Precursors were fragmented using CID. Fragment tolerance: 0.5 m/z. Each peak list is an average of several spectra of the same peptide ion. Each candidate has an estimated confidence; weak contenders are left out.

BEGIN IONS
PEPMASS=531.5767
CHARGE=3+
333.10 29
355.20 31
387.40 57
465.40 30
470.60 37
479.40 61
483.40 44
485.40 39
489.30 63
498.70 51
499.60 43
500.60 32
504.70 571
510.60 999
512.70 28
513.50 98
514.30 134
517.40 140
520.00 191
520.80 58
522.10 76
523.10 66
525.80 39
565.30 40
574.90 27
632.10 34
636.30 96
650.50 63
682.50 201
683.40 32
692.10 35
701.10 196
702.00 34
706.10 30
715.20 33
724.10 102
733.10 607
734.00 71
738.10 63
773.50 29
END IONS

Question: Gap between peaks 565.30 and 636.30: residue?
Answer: Gap 71.00: alanine (A), residue mass 71.04.

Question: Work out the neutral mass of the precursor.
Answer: The neutral mass is 1591.708 Da, from (m/z − 1.00728) × 3.

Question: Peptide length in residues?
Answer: The peptide has 13 residues.

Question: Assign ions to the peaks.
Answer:
y_8++	517.40
y_4	565.30
y_9++	574.90
y_5	636.30
y_11++	682.50
b_12-H2O++	701.10
y_12-H2O++	724.10
y_12++	733.10

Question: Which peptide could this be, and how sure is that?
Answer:
1. KTTNDM(ox)IHAENM(ox)R - 0.99

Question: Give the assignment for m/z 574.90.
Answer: m/z 574.90, ion y_9++, the last 9 residues (DMIHAENMR), charge 2+.

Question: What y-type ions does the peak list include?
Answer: y4, y5, y8, y9, y11 and y12.

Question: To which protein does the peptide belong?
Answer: Moesin (Msn, O35763), residues 538 to 550.